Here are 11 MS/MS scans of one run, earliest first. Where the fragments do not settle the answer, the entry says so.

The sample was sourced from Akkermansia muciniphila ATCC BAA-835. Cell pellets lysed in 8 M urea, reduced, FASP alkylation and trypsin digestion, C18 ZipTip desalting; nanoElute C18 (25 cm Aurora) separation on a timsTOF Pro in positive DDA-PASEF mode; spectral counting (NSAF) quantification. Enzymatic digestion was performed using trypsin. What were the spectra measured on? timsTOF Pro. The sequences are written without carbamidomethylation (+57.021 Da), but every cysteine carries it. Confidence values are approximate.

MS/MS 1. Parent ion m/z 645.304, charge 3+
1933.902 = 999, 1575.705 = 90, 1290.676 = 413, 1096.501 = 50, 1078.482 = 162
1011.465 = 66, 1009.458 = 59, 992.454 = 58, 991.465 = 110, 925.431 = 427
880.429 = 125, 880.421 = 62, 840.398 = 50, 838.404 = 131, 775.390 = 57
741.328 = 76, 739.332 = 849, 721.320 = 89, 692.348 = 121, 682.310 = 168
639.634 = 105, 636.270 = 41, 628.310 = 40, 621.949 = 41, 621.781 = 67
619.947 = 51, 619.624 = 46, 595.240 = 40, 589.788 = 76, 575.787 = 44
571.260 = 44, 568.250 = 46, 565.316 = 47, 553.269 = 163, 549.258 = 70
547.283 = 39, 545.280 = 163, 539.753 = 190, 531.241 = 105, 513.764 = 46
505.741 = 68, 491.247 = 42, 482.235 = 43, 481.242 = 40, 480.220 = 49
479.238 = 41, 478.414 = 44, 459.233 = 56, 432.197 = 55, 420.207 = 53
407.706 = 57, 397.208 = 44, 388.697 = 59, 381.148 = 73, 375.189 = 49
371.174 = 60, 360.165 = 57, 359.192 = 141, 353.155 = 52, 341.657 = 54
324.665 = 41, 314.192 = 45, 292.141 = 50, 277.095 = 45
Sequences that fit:
1. NT(-h2o)PHIFTSESVGEGHPDK (prob. 85%)
Molecular formula: C84H124N24O29
Monoisotopic mass: 1932.8966 Da
Explained intensity: 67%
Labelled peaks: internal GHP = 292.141; y(6)^2+ = 341.657; y(3) = 359.192; internal GEGH = 381.148; b(7)^2+ = 397.208; b(4) = 432.197; b(10)-H2O^2+ = 539.753; b(5) = 545.280; y(5) = 553.269; y(11)^2+ = 571.260; y(12)^2+ = 621.781; prec-NH3^3+ = 639.634; y(6) = 682.310; b(6) = 692.348; y(7)-H2O = 721.320; y(7) = 739.332; b(7)-H2O = 775.390; y(8) = 838.404; b(8) = 880.429; y(9) = 925.431; b(9)-H2O = 991.465; b(9)-NH3 = 992.454; b(9) = 1009.458; b(10)-H2O = 1078.482; b(10) = 1096.501; b(15) = 1575.705; prec = 1933.902

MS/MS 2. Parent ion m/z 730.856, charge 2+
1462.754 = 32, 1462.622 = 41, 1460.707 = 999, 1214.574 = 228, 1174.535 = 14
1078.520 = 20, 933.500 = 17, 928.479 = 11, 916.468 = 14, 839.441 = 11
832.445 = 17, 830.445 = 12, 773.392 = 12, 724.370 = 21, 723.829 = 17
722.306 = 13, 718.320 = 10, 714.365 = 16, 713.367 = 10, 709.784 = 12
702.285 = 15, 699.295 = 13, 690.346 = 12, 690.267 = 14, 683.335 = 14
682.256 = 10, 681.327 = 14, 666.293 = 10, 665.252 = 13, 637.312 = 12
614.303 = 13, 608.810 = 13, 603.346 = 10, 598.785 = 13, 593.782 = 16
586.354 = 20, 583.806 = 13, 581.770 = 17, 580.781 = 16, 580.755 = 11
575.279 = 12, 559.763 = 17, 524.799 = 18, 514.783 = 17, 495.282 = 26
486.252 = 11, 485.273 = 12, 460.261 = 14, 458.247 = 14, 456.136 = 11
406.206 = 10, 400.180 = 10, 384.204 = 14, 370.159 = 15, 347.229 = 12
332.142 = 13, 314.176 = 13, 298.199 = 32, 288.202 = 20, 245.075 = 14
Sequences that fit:
1. VFHGGSGSELSDIR (prob. 65%)
Labelled peaks: y(2) = 288.202; b(3) = 384.204; y(12)-H2O^2+ = 598.785; y(5) = 603.346; y(13)^2+ = 681.327; y(12) = 1214.574; prec = 1460.707

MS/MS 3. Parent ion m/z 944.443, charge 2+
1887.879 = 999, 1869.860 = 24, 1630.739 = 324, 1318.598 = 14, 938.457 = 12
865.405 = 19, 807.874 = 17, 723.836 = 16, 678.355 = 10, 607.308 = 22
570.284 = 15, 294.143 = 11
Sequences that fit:
1. ASVPSGASTGEHEAW(kyn)ELR (prob. 35%)
Labelled peaks: b(7) = 570.284; y(5) = 678.355; y(13)^2+ = 723.836; y(16)^2+ = 865.405; y(11) = 1318.598; y(15) = 1630.739; prec = 1887.879

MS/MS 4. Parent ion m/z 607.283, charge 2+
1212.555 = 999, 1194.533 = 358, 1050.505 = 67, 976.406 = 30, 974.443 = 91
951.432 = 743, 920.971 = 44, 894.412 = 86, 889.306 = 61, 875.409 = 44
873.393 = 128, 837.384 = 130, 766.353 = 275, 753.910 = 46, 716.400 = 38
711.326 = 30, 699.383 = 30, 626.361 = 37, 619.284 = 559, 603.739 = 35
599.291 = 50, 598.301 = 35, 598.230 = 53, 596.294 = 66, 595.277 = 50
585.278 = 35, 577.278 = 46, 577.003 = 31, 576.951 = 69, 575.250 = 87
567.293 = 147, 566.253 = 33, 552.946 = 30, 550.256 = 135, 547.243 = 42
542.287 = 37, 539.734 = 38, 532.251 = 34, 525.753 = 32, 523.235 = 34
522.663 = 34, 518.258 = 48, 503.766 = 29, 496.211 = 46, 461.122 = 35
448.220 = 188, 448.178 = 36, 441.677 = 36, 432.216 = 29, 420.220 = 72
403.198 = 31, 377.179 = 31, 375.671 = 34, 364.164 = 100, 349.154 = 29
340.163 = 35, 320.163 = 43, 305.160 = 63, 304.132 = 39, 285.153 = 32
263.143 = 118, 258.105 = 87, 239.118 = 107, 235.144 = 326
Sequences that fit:
1. YVGGAFPSACGK (prob. 99%)
Molecular formula: C54H80N14O16S
Monoisotopic mass: 1212.5597 Da
Explained intensity: 47%
Termini: one end was not made by the enzyme
Labelled peaks: a(2) = 235.144; b(2) = 263.143; internal VGGA = 285.153; b(3) = 320.163; y(3) = 364.164; b(4) = 377.179; internal AFPS = 403.198; a(5) = 420.220; b(5) = 448.220; y(11)^2+ = 525.753; a(6) = 567.293; b(6)-H2O = 577.278; b(6) = 595.277; y(6) = 619.284; y(7) = 766.353; y(8) = 837.384; y(9) = 894.412; y(10) = 951.432; y(11) = 1050.505

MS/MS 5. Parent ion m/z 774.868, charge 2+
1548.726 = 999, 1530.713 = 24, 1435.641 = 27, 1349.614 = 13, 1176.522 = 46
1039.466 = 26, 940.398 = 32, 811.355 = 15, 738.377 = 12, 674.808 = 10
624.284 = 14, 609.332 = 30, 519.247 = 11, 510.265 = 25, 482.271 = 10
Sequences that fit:
1. ISTAHVEYETENR (prob. 99%)
Molecular formula: C65H101N19O25
Monoisotopic mass: 1547.7216 Da
Explained intensity: 97%
Termini: one end was not made by the enzyme
Labelled peaks: a(5) = 482.271; b(5) = 510.265; y(4) = 519.247; b(6) = 609.332; y(10)^2+ = 624.284; y(11)^2+ = 674.808; b(7) = 738.377; y(6) = 811.355; y(7) = 940.398; y(8) = 1039.466; y(9) = 1176.522; y(12) = 1435.641; prec = 1548.726

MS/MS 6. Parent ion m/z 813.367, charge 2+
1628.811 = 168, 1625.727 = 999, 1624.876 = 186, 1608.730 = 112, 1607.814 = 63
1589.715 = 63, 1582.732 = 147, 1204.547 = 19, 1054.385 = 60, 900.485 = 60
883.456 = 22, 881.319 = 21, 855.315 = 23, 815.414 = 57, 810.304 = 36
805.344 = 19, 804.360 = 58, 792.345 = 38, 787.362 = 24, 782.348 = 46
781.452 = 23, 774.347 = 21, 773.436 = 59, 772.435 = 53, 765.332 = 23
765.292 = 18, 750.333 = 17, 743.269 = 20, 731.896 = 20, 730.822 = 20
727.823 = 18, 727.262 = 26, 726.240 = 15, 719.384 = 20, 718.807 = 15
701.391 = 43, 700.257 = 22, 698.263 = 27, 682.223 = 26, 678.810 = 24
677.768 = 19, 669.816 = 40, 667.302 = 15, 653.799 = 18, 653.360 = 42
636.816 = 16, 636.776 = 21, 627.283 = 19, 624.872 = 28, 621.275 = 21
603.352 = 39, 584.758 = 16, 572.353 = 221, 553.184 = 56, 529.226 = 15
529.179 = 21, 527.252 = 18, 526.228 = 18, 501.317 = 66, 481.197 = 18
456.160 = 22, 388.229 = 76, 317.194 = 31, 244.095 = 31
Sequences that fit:
1. NELTDEQAEAIAAAR with an aluminium ion in place of three protons (+23.958 Da); the site is not settled (prob. 90%)
Labelled peaks: b(2) = 244.095; y(3) = 317.194; y(4) = 388.229; y(5) = 501.317; y(6) = 572.353; y(11)^2+ = 584.758; y(7) = 701.391; b(6) = 726.240; y(8) = 772.435; prec-H2O^2+ = 804.360; y(9)-NH3 = 883.456; y(9) = 900.485; b(9) = 1054.385; prec = 1625.727

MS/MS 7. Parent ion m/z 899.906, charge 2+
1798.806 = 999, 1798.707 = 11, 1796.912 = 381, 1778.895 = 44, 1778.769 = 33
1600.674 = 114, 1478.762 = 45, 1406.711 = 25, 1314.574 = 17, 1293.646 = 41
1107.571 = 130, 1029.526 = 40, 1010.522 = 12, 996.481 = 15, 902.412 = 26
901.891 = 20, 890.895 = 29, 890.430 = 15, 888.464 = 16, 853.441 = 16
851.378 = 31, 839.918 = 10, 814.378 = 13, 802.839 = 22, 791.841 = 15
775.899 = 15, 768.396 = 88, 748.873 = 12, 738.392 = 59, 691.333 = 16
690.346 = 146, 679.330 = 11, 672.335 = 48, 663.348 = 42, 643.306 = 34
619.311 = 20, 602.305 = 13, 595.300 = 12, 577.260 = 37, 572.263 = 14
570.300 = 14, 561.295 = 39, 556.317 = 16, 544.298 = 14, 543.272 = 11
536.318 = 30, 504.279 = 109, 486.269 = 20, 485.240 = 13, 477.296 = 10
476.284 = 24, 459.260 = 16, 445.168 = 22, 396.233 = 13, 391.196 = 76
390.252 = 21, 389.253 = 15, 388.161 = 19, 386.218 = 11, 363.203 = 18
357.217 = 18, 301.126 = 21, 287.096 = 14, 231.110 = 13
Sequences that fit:
1. VVGGGDSACEEAMFLTR (prob. 90%)
Molecular formula: C74H119N21O27S2
Monoisotopic mass: 1797.8026 Da
Explained intensity: 42%
Termini: one end was not made by the enzyme
Labelled peaks: y(3) = 389.253; b(6) = 485.240; y(4) = 536.318; b(7) = 572.263; b(8) = 643.306; y(6) = 738.392; y(15)-H2O^2+ = 791.841; prec-H2O^2+ = 890.895; y(8) = 996.481; y(11) = 1314.574; y(15) = 1600.674; prec = 1798.806

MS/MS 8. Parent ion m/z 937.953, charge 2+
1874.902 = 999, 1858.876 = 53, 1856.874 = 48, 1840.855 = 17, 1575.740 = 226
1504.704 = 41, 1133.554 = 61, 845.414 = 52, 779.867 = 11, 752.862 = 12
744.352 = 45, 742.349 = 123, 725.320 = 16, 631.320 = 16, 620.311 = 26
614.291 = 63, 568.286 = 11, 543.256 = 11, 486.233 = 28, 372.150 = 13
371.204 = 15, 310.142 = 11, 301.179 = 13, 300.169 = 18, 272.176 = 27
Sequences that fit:
1. WLAN(deam)GAQPSETVNSMIR (prob. 90%)
Molecular formula: C80H127N23O27S
Monoisotopic mass: 1873.8992 Da
Explained intensity: 90%
Labelled peaks: a(2) = 272.176; b(2) = 300.169; b(3) = 371.204; internal N(deam)GAQ = 372.150; b(4) = 486.233; b(5) = 543.256; b(6) = 614.291; y(5) = 620.311; y(11)^2+ = 631.320; b(7)-NH3 = 725.320; b(7) = 742.349; y(14)-NH3^2+ = 744.352; y(14)^2+ = 752.862; y(15)-NH3^2+ = 779.867; y(10) = 1133.554; y(14) = 1504.704; y(15) = 1575.740; prec = 1874.902

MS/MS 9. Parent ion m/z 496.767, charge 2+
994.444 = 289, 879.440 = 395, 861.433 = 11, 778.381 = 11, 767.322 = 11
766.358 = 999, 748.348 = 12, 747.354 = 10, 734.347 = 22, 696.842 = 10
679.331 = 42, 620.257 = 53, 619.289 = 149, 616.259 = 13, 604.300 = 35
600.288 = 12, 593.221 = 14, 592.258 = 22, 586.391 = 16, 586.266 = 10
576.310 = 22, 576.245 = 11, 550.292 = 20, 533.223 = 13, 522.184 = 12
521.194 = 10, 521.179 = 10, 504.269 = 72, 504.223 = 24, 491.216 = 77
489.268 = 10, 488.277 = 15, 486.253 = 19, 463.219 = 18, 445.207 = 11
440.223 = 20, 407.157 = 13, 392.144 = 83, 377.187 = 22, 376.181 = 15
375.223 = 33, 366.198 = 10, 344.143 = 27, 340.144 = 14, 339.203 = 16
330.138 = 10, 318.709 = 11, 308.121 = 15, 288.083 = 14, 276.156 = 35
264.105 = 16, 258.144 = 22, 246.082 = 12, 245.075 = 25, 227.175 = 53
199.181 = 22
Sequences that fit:
1. ILFDEVEK (prob. 99%)
Molecular formula: C46H73N9O15
Monoisotopic mass: 991.5226 Da
Explained intensity: 67%
Termini: one end was not made by the enzyme
Labelled peaks: a(2) = 199.181; b(2) = 227.175; internal DE = 245.075; y(2)-H2O = 258.144; y(2) = 276.156; internal DEV = 344.143; y(3) = 375.223; internal FDE = 392.144; y(7)^2+ = 440.223; y(4)-H2O = 486.253; b(4) = 489.268; y(4) = 504.269; y(5) = 619.289; y(6)-H2O = 748.348; y(6) = 766.358; y(7)-H2O = 861.433; y(7) = 879.440

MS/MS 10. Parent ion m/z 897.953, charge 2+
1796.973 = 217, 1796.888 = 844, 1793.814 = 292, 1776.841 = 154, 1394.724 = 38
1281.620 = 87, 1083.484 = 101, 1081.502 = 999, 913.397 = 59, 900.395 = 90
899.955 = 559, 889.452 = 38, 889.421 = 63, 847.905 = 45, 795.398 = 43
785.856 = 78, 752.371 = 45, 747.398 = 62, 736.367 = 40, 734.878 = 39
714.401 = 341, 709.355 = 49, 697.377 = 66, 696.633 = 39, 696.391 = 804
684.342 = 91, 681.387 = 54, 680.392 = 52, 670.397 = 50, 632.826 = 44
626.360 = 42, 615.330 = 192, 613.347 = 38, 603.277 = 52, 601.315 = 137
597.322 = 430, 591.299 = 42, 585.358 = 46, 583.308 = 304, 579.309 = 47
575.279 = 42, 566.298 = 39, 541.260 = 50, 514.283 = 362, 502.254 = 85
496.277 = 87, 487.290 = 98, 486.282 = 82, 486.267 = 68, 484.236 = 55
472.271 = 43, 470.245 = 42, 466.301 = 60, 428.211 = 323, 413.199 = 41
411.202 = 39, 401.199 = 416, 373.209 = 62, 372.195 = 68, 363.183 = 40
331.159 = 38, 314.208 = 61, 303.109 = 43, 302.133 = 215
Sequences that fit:
1. TEAVITVPAYFNDAQR (prob. 85%)
Molecular formula: C80H123N21O26
Monoisotopic mass: 1793.8948 Da
Explained intensity: 46%
Termini: one end was not made by the enzyme
Labelled peaks: b(3) = 302.133; internal VIT = 314.208; a(4) = 373.209; b(4) = 401.199; b(5)-H2O = 496.277; b(5) = 514.283; y(9)^2+ = 541.260; b(6)-H2O = 597.322; y(5) = 603.277; b(6) = 615.330; b(7)-H2O = 696.391; b(7) = 714.401; y(13)^2+ = 747.398; prec-NH3^2+ = 889.452; y(9) = 1081.502; y(11) = 1281.620; y(12) = 1394.724

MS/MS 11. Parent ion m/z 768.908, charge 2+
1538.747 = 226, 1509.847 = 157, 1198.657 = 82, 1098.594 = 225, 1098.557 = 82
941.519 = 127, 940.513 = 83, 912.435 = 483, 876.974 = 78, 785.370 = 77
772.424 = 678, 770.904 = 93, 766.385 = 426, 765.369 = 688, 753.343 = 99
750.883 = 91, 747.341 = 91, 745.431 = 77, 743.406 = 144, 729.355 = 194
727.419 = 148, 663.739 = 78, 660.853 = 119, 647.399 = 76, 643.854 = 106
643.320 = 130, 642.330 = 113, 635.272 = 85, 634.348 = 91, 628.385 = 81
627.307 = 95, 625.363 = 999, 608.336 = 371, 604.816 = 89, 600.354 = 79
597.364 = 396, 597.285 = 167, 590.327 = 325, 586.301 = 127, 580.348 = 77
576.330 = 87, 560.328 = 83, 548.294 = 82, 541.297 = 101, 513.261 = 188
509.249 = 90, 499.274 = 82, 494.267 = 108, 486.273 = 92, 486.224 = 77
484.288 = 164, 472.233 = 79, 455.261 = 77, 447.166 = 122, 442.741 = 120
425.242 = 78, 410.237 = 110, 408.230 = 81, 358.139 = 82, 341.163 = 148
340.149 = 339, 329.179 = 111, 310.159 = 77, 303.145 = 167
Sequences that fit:
1. QGGVLGIFPAGTVSSF (prob. 80%)
Labelled peaks: internal AGTV = 329.179; y(3) = 340.149; b(5) = 455.261; b(6)-H2O = 494.267; internal PAGTVS = 513.261; y(6) = 597.285; a(7) = 597.364; b(7)-NH3 = 608.336; b(7) = 625.363; y(8) = 765.369; b(8) = 772.424; y(9) = 912.435; b(10) = 940.513; b(12) = 1098.594